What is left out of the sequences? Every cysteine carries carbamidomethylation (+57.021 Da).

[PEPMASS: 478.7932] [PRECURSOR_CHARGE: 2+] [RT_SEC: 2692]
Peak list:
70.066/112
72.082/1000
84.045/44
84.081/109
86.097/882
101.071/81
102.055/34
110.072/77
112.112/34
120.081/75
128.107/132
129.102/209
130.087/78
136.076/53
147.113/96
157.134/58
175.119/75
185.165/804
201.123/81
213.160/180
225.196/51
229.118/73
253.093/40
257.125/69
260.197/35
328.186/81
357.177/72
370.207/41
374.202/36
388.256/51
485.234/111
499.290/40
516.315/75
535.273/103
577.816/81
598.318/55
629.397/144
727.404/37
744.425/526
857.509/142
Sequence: VLDLQQIK
Confidence in the match: 99%
Not ruled out: -
Bonds covered: 7 of 7
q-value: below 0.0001
Measured neutral mass: 955.572 Da
Interpreted peaks: imm V at 72.08 | imm Q-NH3 at 84.05 | imm K-NH3 at 84.08 | imm L/I at 86.10 | imm Q at 101.07 | y1-H2O+ at 129.10 | y1-NH3+ at 130.09 | y1+ at 147.11 | a2+ at 185.17 | LD-CO internal at 201.12 | b2+ at 213.16 | LD internal at 229.12 | QQ internal at 257.13 | y2+ at 260.20 | b3+ at 328.19 | DLQ internal at 357.18 | LQQ internal at 370.21 | y3+ at 388.26 | DLQQ internal at 485.23 | y4-NH3+ at 499.29 | y4+ at 516.32 | y5+ at 629.40 | y6-NH3+ at 727.40 | y6+ at 744.43 | y7+ at 857.51

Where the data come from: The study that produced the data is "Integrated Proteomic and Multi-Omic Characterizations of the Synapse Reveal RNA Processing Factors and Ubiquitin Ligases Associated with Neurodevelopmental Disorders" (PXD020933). The study's record names Homo sapiens and Mus musculus. PSD fractionation (sucrose/Triton/deoxycholate) or antibody immunoprecipitation from cortex lysate; SDS-PAGE, gel slices trypsin-digested, peptides extracted, stage-tip desalting; nanoLC (EASY-nLC1200) on Q Exactive Plus Orbitrap. Recorded for this sample: strain: hiPSC-derived induced neurons; material: induced neurons; time: 3 weeks; extract: postsynaptic density fraction. Enzymatic digestion was performed using trypsin. Peptides were fragmented with HCD.